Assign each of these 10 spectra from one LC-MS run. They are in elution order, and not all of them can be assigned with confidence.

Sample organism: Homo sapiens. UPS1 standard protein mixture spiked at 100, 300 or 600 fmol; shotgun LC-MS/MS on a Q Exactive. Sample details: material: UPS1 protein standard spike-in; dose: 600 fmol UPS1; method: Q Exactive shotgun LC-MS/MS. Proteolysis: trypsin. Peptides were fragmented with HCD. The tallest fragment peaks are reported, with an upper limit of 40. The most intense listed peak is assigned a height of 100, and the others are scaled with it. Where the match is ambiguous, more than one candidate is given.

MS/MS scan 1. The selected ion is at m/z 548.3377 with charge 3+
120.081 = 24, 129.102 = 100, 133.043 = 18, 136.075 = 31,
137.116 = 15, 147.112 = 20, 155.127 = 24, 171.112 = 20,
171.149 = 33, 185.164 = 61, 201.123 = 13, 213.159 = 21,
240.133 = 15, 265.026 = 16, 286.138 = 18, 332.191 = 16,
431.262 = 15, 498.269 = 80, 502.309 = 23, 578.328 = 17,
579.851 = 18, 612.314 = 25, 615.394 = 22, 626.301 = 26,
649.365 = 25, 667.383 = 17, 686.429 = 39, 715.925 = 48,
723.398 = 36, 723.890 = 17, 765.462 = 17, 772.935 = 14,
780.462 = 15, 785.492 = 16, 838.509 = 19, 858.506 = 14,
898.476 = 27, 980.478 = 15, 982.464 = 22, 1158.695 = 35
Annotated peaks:
147.112 → y1 +K
502.309 → y4 +AQR
615.394 → y5 +L
686.429 → y6 +A
785.492 → y7 +V
1158.695 → y10 +PLY
579.851 → y10++
715.925 → y13++ +GSK
765.462 → y14++ +V
213.159 → b2 +IV
858.506 → b8
129.102 → y1-H2O
185.164 → a2
136.075 → Imm-Y
Ranked matches:
1. IVGSKPLYVALAQRK - firm

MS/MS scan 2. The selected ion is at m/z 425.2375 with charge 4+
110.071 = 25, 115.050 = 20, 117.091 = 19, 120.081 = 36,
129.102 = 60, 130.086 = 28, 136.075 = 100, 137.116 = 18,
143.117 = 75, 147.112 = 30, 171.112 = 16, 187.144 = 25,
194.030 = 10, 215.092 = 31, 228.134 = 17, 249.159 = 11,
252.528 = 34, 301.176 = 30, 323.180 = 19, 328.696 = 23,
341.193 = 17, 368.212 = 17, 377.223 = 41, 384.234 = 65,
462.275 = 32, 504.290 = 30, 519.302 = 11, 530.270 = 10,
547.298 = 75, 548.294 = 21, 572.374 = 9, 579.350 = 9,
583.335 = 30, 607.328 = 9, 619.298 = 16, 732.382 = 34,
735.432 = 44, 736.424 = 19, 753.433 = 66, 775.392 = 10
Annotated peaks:
147.112 → y1 +K
341.193 → y3 +GH
583.335 → y5 +NK
753.433 → y7 +GL
377.223 → y7++
462.275 → y9++ +AV
115.050 → b1 +[Carbamyl]-A
228.134 → b2 +L
384.234 → b3 +R
547.298 → b4 +Y
775.392 → b6 +PM
129.102 → y1-H2O
130.086 → y1-NH3
323.180 → y3-H2O
530.270 → b4-NH3
519.302 → a4
143.117 → internal AV-CO
171.112 → internal AV
110.071 → Imm-H
136.075 → Imm-Y
Ranked matches:
1. [Carbamyl]-ALRYPMAVGLNKGHK - firm

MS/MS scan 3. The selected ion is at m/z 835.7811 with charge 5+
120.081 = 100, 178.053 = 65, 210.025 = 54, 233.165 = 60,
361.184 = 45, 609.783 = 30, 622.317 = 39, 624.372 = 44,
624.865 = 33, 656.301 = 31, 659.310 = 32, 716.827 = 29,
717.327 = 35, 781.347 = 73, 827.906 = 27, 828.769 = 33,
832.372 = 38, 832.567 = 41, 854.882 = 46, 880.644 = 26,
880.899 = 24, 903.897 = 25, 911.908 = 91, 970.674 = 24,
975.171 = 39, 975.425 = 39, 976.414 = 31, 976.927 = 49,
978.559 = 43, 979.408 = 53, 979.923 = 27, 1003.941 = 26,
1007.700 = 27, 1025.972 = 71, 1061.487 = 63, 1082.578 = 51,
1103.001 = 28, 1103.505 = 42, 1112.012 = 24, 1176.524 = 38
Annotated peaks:
361.184 → y6++
609.783 → y11++
659.310 → y12++ +V
716.827 → y13++ +D
781.347 → y14++ +E
854.882 → y15++ +F
911.908 → y16++ +N
976.414 → y17++ +E
656.301 → b5
1025.972 → b19++
1061.487 → b20++ +A
1112.012 → b21++ +T
1176.524 → b22++ +E
1103.001 → b21-H2O++
1103.505 → b21-NH3++
233.165 → a2
120.081 → Imm-F
717.327 → y13++ M+1
Ranked matches:
1. FLEEHPGGEEVLREQAGGDATENFEDVGHSTDAREMSK selected as M+1 - good

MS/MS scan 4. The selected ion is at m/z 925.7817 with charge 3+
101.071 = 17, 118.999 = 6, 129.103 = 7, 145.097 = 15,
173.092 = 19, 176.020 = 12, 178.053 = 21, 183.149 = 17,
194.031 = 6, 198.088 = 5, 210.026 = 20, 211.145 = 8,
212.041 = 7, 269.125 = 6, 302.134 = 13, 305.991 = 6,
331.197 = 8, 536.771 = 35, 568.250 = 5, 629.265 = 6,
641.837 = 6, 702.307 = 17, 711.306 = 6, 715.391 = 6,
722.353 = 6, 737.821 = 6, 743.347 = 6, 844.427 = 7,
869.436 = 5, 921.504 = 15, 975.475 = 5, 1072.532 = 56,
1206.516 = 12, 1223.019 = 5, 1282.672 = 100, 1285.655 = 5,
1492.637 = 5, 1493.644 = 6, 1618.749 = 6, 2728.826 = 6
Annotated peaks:
331.197 → y3 +SPK
715.391 → y7
844.427 → y8 +E
975.475 → y9 +M
1072.532 → y10 +P
536.771 → y10++
1282.672 → y12 +PL
641.837 → y12++
173.092 → b2 +TA
302.134 → b3 +E
568.250 → b11++
1206.516 → b12 +A
711.306 → b14++ +QS
1492.637 → b15 +A
129.103 → y1-H2O
743.347 → b7-H2O
702.307 → b14-H2O++
737.821 → b15-H2O++
145.097 → a2
183.149 → internal PL-CO
211.145 → internal PL
101.071 → Imm-Q
1493.644 → b15 M+1
Ranked matches:
1. TAEEMKATESGAQSAPLPMEGVDISPK selected as M+1 - good

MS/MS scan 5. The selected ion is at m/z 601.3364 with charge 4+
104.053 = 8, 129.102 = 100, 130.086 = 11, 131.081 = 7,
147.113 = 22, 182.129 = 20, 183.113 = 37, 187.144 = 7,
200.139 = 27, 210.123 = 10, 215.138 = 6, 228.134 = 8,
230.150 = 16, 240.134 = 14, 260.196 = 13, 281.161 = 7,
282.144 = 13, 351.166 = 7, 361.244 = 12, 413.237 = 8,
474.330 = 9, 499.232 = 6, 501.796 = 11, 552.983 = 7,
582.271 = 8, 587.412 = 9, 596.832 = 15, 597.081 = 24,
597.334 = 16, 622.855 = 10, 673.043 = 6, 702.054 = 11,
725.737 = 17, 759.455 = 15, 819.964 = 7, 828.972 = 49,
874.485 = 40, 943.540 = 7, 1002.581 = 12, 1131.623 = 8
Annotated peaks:
147.113 → y1 +K
260.196 → y2 +L
361.244 → y3 +T
474.330 → y4 +L
587.412 → y5 +I
759.455 → y7 +GD
874.485 → y8 +N[Deamidated]
1002.581 → y9 +K
501.796 → y9++
1131.623 → y10 +E
622.855 → y11++ +I
828.972 → y15++
552.983 → y15+++
943.540 → y17++ +TK
673.043 → y18+++ +M
702.054 → y19+++ +S
725.737 → y20+++ +A
228.134 → b2 +QV
129.102 → y1-H2O
130.086 → y1-NH3
819.964 → y15-H2O++
210.123 → b2-H2O
281.161 → b3-H2O
282.144 → b3-NH3
499.232 → b5-H2O
200.139 → a2
596.832 → precursor-H2O++++
597.081 → precursor-NH3++++
187.144 → internal TI-CO
215.138 → internal TI
230.150 → internal TK
413.237 → internal PTTI
104.053 → Imm-M
597.334 → precursor-NH3++++ M+1
Ranked matches:
1. QVASMTKPTTIIEKN[Deamidated]GDILTLK - firm

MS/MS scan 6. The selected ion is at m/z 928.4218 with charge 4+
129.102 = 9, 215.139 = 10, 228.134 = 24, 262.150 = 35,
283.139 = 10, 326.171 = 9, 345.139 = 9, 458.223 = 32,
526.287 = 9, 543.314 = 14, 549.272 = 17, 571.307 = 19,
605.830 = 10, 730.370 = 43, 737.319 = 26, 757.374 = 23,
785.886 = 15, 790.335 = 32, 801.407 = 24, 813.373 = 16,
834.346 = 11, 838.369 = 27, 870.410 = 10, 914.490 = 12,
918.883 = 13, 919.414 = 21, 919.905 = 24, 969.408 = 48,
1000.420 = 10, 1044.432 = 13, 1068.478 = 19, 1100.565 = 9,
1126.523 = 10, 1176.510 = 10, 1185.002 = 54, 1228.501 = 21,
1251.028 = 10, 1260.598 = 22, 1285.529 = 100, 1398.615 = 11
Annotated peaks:
262.150 → y2 +SR
918.883 → y16++
1000.420 → y17++ +Y
1185.002 → y21++
790.335 → y21+++
228.134 → b2 +LN
605.830 → b11++
283.139 → internal PGQ
Ranked matches:
1. LNVC[Carbamidomethyl]VSKQPAIMPGQSYGLEDGSC[Carbamidomethyl]SYKDFSESR selected as M+1 - tentative
2. LNVC[Carbamidomethyl]VSKQ[Deamidated]PAIMPGQSYGLEDGSC[Carbamidomethyl]SYKDFSESR - speculative

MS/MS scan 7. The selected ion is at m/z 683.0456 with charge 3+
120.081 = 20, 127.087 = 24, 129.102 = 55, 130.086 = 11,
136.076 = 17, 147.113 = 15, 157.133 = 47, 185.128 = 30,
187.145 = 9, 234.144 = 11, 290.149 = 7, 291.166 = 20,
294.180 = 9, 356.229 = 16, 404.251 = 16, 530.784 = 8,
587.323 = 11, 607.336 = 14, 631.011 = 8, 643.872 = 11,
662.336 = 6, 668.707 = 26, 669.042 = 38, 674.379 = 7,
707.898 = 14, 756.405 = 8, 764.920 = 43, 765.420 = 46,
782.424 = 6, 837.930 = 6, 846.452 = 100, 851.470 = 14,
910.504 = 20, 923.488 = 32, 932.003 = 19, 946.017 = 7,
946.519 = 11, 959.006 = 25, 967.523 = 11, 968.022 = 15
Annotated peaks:
147.113 → y1 +K
234.144 → y2 +S
291.166 → y3 +G
404.251 → y4 +L
662.336 → y6 +EE
530.784 → y9++ +RIE
587.323 → y10++ +L
643.872 → y11++ +L
707.898 → y12++ +Q
764.920 → y13++ +N
846.452 → y14++ +Y
910.504 → y15++ +K
607.336 → y15+++
946.017 → y16++ +A
631.011 → y16+++
356.229 → b3 +[Carbamyl]-LAK
130.086 → y1-NH3
756.405 → y13-NH3++
837.930 → y14-NH3++
129.102 → a1
136.076 → Imm-Y
765.420 → y13++ M+1
946.519 → y16++ M+1
Ranked matches:
1. [Carbamyl]-LAKYNQLLRIEEELGSK - fair
2. LAK[Carbamyl]YNQLLRIEEELGSK - speculative
Same sequence; the site is what is uncertain.

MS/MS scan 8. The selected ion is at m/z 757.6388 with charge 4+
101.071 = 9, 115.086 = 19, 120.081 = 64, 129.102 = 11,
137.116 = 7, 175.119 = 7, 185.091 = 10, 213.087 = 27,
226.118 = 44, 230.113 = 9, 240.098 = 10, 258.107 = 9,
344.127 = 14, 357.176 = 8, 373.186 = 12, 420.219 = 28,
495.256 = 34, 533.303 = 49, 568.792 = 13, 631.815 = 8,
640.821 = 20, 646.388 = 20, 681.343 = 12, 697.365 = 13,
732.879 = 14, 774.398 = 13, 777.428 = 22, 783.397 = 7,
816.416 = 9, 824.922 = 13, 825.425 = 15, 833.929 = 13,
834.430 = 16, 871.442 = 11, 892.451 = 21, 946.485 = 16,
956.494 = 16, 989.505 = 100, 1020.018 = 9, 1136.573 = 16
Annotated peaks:
175.119 → y1 +R
420.219 → y4 +SAS
533.303 → y5 +L
646.388 → y6 +I
777.428 → y7 +M
892.451 → y8 +D
989.505 → y9 +P
495.256 → y9++
1136.573 → y10 +F
568.792 → y10++
681.343 → y12++ +PQ
640.821 → b12++
697.365 → b13++ +I
732.879 → b14++ +A
833.929 → b16++ +TT
946.485 → b18++ +PQ
1020.018 → b19++ +F
631.815 → b12-H2O++
774.398 → b15-H2O++
824.922 → b16-H2O++
185.091 → internal PD-CO
213.087 → internal PD
226.118 → internal PQ
230.113 → internal TQ
344.127 → internal PDM
373.186 → internal PQF
101.071 → Imm-Q
120.081 → Imm-F
825.425 → b16-H2O++ M+1
834.430 → b16++ M+1
Ranked matches:
1. GTLKGHN[Deamidated]GWVTQIATTPQFPDMILSASR - fair
2. GTLKGHNGWVTQ[Deamidated]IATTPQFPDMILSASR - speculative
Same sequence; the site is what is uncertain.

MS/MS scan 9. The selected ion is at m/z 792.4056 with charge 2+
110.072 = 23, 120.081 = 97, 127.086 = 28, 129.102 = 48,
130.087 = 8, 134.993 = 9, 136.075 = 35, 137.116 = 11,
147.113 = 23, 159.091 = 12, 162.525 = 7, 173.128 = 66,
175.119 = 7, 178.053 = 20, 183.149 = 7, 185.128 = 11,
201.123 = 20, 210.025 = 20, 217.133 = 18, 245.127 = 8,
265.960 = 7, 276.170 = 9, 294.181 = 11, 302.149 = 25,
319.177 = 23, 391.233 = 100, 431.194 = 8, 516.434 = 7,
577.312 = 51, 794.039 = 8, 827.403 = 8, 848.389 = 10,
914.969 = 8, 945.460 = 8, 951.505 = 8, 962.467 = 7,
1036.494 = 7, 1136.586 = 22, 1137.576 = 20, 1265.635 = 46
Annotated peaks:
147.113 → y1 +K
294.181 → y2 +F
391.233 → y3 +P
577.312 → y4 +W
951.505 → y7 +NFL
1136.586 → y9 +AN
1265.635 → y10 +E
319.177 → b2 +[Carbamyl]-FK
129.102 → y1-H2O
130.087 → y1-NH3
276.170 → y2-H2O
302.149 → b2-NH3
431.194 → b3-NH3
217.133 → internal PF-CO
245.127 → internal PF
120.081 → Imm-F
159.091 → Imm-W
Ranked matches:
1. [Carbamyl]-FKEANNFLWPFK - firm

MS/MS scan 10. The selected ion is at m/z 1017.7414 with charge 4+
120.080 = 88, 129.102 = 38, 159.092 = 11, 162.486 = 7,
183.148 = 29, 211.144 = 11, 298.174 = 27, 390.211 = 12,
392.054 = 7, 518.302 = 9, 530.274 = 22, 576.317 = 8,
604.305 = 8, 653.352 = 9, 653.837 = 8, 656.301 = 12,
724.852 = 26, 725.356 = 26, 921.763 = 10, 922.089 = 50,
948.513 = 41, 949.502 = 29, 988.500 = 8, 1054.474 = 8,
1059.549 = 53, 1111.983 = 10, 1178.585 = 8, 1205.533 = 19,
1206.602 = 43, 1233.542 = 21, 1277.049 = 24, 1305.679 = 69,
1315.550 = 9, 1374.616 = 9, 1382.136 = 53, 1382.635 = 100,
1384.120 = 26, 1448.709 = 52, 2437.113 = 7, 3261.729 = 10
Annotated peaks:
390.211 → y3 +GWK
518.302 → y4 +K
948.513 → y7 +PWF
1448.709 → y12
724.852 → y12++
1054.474 → y18++
1111.983 → y19++ +N[Deamidated]
1233.542 → y21++ +GW
1277.049 → y22++ +S
1382.136 → y24++ +PI
921.763 → y24+++
576.317 → b5
988.500 → b9
1059.549 → b10 +A
530.274 → b10++
1206.602 → b11 +F
1305.679 → b12 +V
653.352 → b12++
129.102 → y1-H2O
183.148 → internal PI-CO
211.144 → internal PI
298.174 → internal PIS
656.301 → internal PISGWN[Deamidated]
120.080 → Imm-F
159.092 → Imm-W
725.356 → y12++ M+1
1382.635 → y24++ M+1
Ranked matches:
1. KIGYNPDTVAFVPISGWN[Deamidated]GDNMLEPSANMPWFKGWK - good
2. KIGYNPDTVAFVPISGWNGDN[Deamidated]MLEPSANMPWFKGWK - speculative
Same sequence; the site is what is uncertain.